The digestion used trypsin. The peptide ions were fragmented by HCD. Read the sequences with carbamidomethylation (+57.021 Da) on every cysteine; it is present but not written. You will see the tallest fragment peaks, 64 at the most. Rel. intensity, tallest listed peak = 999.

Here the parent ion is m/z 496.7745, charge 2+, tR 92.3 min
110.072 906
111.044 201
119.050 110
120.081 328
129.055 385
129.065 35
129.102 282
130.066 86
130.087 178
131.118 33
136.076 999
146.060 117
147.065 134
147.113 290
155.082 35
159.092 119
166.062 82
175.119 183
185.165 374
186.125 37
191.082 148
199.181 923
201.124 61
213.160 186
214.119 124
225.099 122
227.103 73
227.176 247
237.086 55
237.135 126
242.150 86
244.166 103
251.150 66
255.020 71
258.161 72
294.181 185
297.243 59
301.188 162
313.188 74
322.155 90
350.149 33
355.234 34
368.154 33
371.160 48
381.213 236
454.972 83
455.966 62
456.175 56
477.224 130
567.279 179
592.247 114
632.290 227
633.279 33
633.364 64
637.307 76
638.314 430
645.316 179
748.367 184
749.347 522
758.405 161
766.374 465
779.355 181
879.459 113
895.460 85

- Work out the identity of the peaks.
  199.18 = a2 | 749.35 = y7-17 | 766.37 = y7 | 638.31 = y6 | 120.08 = immonium F | 147.11 = y1 | 129.10 = y1-18 | 227.18 = b2 | 381.21 = y3 | 294.18 = y2 | 748.37 = y7-18 | 567.28 = y5 | 130.09 = y1-17 | 879.46 = y8 | 313.19 = internal LQA | 355.23 = b3

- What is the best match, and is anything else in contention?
  LLQAADSFK
Assignment confidence: 0.99
Also possible: none close